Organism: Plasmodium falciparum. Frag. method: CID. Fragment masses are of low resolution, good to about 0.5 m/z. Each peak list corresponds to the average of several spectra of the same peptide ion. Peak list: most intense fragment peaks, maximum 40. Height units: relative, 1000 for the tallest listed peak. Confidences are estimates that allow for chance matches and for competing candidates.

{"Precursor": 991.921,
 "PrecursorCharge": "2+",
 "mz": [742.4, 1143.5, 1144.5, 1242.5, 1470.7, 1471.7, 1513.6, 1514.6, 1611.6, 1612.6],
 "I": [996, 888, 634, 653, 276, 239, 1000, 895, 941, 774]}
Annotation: 1470.7 [y13], 742.4 [b7], 1611.6 [b15], 1143.5 [y11-H3PO4], 1513.6 [b15-H3PO4], 1144.5 [y11-H3PO4 isotope], 1514.6 [b15-H3PO4 isotope], 1612.6 [b15 isotope]
Sequences that fit:
#1 LGENVNDGAS(+79.97)ENSEDPKK	30%
#2 LGENVNDGASENS(+79.97)EDPKK	30%
Too few site-determining ions to place the modification firmly.